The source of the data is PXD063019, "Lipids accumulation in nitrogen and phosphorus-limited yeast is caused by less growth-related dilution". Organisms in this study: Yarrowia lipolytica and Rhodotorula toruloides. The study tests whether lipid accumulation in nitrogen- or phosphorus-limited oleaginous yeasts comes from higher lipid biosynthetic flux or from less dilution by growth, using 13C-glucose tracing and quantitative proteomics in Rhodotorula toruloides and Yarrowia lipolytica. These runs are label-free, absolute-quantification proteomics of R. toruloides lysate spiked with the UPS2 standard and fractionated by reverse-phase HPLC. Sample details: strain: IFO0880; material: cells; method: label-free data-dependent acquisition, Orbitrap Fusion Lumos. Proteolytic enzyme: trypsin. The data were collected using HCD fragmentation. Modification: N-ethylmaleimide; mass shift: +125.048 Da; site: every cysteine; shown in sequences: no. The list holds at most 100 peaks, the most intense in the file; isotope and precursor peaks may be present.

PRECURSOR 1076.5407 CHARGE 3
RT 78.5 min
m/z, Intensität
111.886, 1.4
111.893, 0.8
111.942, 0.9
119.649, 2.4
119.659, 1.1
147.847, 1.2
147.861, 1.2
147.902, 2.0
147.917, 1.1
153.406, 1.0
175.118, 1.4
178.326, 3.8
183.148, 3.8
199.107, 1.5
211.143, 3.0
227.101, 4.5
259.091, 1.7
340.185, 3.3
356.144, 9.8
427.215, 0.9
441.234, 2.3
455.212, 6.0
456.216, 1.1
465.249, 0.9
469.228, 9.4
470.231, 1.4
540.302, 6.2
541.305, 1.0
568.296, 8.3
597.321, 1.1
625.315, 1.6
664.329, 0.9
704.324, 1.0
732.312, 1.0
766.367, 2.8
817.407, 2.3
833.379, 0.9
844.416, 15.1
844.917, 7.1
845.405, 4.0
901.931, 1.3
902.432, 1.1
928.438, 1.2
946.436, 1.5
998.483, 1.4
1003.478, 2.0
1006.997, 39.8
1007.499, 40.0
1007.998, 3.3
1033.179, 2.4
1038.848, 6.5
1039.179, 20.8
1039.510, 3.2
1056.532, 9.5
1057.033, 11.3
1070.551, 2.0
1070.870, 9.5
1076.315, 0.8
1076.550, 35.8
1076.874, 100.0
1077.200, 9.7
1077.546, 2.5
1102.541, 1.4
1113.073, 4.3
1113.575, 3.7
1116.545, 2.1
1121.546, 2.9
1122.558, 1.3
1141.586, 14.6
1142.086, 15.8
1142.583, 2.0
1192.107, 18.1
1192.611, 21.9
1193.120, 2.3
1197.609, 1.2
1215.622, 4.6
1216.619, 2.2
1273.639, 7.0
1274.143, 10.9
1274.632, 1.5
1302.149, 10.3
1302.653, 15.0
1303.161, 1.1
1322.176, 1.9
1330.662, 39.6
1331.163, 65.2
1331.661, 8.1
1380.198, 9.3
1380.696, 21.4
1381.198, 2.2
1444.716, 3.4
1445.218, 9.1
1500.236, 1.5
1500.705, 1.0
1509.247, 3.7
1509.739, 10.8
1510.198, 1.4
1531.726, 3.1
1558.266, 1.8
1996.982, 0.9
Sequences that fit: {"LPEEVGGYTGLVPLDRPPSEGGGGGVGWVGYR": "95%"}
Modified residues: none | Molecular formula: C145H219N39O45 | Theoretical neutral mass: 3226.6047 Da | Precursor error: -1.4 ppm | Matched intensity: 76% | Backbone bonds with an ion: 17 of 31 | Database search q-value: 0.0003 | Observed mass: 3226.600 Da | Order taken from the database: P13-L14, P17-E20, G21-Y31
Peak assignments:
y1 175.118
a2 183.148
int. PE-CO 199.107
b2 211.143
int. PE 227.101
int. EE 259.091
b3 340.185
int. PEE 356.144
a4 441.234
int. PEEV 455.212
int. PEEV 13C 456.216
b4 469.228
b4 13C 470.231
a5 540.302
a5 13C 541.305
b5 568.296
a6 597.321
b6 625.315
b7-H2O 664.329
y16(2+) 766.367
a8 817.407
y17(2+) 844.416
y17(2+) 13C 844.917
b8 845.405
y18(2+) 901.931
y18(2+) 13C 902.432
b9-H2O 928.438
y20-NH3(2+) 998.483
b10 1003.478
y20(2+) 1006.997
y20(2+) 13C 1007.499
y20(2+) 13C2 1007.998
y31(3+) 1038.848
y31(3+) 13C 1039.179
y31(3+) 13C2 1039.510
y21(2+) 1056.532
y21(2+) 13C 1057.033
prec-NH3(3+) 1070.870
b22-NH3(2+) 1102.541
y22(2+) 1113.073
y22(2+) 13C 1113.575
b11 1116.545
y12 1121.546
y12 13C 1122.558
y23(2+) 1141.586
y23(2+) 13C 1142.086
y23(2+) 13C2 1142.583
y24(2+) 1192.107
y24(2+) 13C 1192.611
y24(2+) 13C2 1193.120
b12-H2O 1197.609
b12 1215.622
b12 13C 1216.619
y25(2+) 1273.639
y25(2+) 13C 1274.143
y26(2+) 1302.149
y26(2+) 13C 1302.653
y26(2+) 13C2 1303.161
y27(2+) 1330.662
y27(2+) 13C 1331.163
y27(2+) 13C2 1331.661
y28(2+) 1380.198
y28(2+) 13C 1380.696
y28(2+) 13C2 1381.198
y29(2+) 1444.716
y29(2+) 13C 1445.218
y30-H2O(2+) 1500.236
y30(2+) 1509.247
y30(2+) 13C 1509.739
y16 1531.726